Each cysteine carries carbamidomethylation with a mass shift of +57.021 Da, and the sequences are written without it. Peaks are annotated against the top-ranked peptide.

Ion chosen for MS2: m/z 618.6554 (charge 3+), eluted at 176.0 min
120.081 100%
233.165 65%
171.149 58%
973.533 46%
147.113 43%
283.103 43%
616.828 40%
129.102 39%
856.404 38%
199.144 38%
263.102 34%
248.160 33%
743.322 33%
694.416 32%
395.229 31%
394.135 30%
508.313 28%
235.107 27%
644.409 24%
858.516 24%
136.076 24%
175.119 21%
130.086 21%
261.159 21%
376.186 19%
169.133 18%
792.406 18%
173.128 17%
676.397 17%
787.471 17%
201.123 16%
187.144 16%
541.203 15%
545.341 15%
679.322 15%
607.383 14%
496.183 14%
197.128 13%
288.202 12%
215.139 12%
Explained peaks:
120.08  F immonium
129.10  y1-H2O
130.09  y1-NH3
147.11  y1
171.15  a2
199.14  b2
201.12  y2-NH3
508.31  b5-H2O
679.32  y6-CH4SO
743.32  y6
792.41  y7-CH4SO
856.40  y7
Shortlist:
1) VVLDVGSGTGILCM(+15.99)FAAK - 60%
2) anything else - 40%
Neutral mass: 1852.944 Da
Likely interfering peptide: FIDDVVSAVLR (2+, m/z 617.35): y1 175.12, b2 261.16, y2 288.20, b3 376.19, y5 545.34, y6 644.41, y9 973.53

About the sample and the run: Material from Homo sapiens was analysed. Experimental condition: strain: SUM159; material: cancer cells; resistance: MZ1-resistant; extract: total proteome. The sample was digested using trypsin. The fragmentation method was HCD.